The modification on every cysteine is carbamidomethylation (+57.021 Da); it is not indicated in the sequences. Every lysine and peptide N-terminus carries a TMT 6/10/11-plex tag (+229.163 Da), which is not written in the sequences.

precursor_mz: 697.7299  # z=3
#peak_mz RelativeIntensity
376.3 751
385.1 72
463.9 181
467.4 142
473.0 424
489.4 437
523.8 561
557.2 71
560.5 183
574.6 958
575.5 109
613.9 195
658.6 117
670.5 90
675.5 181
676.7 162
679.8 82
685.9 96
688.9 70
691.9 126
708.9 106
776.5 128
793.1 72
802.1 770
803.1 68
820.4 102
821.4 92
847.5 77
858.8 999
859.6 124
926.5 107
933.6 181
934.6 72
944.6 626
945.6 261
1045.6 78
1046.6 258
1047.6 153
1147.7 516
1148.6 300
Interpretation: QM[Oxidation]TDVLLTPATDALK, very strong
Intensity explained: 84%; Bonds covered: 11 of 14; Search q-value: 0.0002; Protein's organism: Homo sapiens; Observed mass: 2090.168 Da
Fragment matches: 376.3 y1 | 489.4 y2 | 560.5 y3 | 675.5 y4 | 776.5 y5 | 847.5 y6 | 944.6 y7 | 473.0 y7^2 | 1045.6 y8 | 685.9 y11^2 | 820.4 b5 | 933.6 b6 | 467.4 b6^2 | 1046.6 b7 | 1147.7 b8 | 574.6 b8^2 | 658.6 b10^2 | 708.9 b11^2 | 802.1 b13^2 | 858.8 b14^2 | 463.9 y7-H2O^2 | 613.9 b9-H2O^2 | 793.1 b13-H2O^2 | 691.9 precursor-H2O^3 | 934.6 b6 iso1 | 945.6 y7 iso1 | 1047.6 b7 iso1 | 1148.6 b8 iso1

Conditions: Sample organism: Homo sapiens. Sample details: fraction: 2. Peptides were produced with trypsin as the protease. Setup: Orbitrap Fusion Lumos, CID. Expect fragment mass errors of up to 0.5 m/z.